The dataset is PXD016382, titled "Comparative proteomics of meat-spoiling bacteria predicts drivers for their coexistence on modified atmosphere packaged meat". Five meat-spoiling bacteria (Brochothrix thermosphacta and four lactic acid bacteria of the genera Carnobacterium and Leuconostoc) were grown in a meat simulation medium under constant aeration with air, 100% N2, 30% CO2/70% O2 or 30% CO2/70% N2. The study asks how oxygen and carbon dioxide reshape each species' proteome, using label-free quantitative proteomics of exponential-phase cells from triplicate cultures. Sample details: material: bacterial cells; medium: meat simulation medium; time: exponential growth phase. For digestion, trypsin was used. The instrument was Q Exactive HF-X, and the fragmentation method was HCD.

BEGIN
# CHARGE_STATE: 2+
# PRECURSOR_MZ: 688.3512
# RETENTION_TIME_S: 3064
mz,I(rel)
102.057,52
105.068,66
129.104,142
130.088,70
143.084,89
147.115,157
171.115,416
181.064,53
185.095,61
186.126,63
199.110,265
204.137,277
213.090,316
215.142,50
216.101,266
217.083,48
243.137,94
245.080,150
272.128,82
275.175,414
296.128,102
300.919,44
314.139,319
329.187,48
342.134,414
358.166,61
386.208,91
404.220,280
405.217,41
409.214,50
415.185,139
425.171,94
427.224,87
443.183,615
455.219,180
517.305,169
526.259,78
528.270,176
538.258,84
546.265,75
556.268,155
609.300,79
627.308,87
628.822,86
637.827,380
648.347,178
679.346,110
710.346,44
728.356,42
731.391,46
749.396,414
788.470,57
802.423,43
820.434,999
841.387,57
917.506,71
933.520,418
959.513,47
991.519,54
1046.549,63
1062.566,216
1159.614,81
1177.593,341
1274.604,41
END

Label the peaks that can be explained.
  147.12 y1
  204.14 y2
  275.18 y3
  404.22 y4
  517.31 y5
  648.35 y6
  749.40 y7
  820.43 y8
  933.52 y9
  1062.57 y10
  1177.59 y11
  637.83 y12²⁺
  199.11 b2
  314.14 b3
  443.18 b4
  556.27 b5
  627.31 b6
  728.36 b7
  129.10 y1-H2O
  130.09 y1-NH3
  186.13 y2-H2O
  386.21 y4-H2O
  731.39 y7-H2O
  802.42 y8-H2O
  628.82 y12-H2O²⁺
  296.13 b3-H2O
  425.17 b4-H2O
  538.26 b5-H2O
  609.30 b6-H2O
  710.35 b7-H2O
  841.39 b8-H2O
  171.12 a2
  415.19 a4
  528.27 a5
  679.35 parent-H2O²⁺
  185.10 int(PD-CO)
  213.09 int(PD)
  215.14 int(EI-CO)
  217.08 int(DE-CO)
  243.14 int(EI)
  245.08 int(DE)
  342.13 int(PDE)
  358.17 int(DEI)
  455.22 int(PDEI)
  526.26 int(PDEIA)
  102.06 immonium E

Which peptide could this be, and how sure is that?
{"TPDEIATMIEAGK": 0.99}

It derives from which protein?
Peptidase M24 family protein (CKN69_12805, A0A2R8A2B5, Carnobacterium divergens), residues 141 to 153 (not unique: other genes encoding it, 1).

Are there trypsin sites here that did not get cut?
The peptide contains none.

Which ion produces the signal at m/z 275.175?
The peak at m/z 275.175 is the ion y3, which here means the last 3 residues (AGK), charge 1+.

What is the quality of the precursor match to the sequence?
The calculated m/z equals 688.3423; accordingly, the error equals +12.9 ppm.